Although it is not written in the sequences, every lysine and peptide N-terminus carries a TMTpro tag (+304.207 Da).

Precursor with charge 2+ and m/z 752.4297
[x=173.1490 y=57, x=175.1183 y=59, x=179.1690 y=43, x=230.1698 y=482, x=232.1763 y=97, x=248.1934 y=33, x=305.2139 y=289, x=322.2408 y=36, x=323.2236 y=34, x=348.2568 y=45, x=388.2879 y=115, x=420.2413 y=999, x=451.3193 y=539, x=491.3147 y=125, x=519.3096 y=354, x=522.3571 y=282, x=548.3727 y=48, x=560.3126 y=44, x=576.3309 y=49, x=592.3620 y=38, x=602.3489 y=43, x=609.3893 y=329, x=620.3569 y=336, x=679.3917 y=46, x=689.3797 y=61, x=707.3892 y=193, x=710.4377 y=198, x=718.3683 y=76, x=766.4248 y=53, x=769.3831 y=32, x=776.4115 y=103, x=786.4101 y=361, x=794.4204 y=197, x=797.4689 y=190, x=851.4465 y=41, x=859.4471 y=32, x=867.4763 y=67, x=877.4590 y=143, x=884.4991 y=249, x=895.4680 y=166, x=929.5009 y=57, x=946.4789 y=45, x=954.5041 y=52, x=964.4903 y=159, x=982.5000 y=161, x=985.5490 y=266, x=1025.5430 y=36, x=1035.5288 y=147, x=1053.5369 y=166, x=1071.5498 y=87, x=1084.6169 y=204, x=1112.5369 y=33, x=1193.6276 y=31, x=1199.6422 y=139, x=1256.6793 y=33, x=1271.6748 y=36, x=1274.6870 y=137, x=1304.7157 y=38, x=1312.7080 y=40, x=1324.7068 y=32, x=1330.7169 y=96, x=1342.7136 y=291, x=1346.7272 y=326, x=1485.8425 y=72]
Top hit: DVTSSTSAK
Confidence in the match: 99%
Molecular formula: C51[13C]14H112N12[15N]4O23
Theoretical neutral mass: 1502.8437 Da
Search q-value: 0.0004
Protein: UPF0688 protein C1orf174 homolog (Q80WR5)
Location: 31-39
Residues whose order the peaks leave open: none
Annotated peaks:
305.2139  intact tag
420.2413  b1
451.3193  y1
491.3147  a2
519.3096  b2
522.3571  y2
592.3620  a3
602.3489  b3-H2O
609.3893  y3
620.3569  b3
679.3917  a4
689.3797  b4-H2O
707.3892  b4
710.4377  y4
766.4248  a5
776.4115  b5-H2O
794.4204  b5
797.4689  y5
867.4763  y6-NH3
877.4590  b6-H2O
884.4991  y6
895.4680  b6
954.5041  a7
964.4903  b7-H2O
982.5000  b7
985.5490  y7
1025.5430  a8
1035.5288  b8-H2O
1053.5369  b8
1084.6169  y8

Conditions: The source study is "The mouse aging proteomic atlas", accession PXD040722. The material is from Mus musculus. Experimental condition: strain: C57BL/6J; genotype: wild type; mixed in run: ages 6, 15, 24 and 30 months. Proteins were proteolysed with trypsin. Acquisition instrument: Orbitrap Fusion Lumos.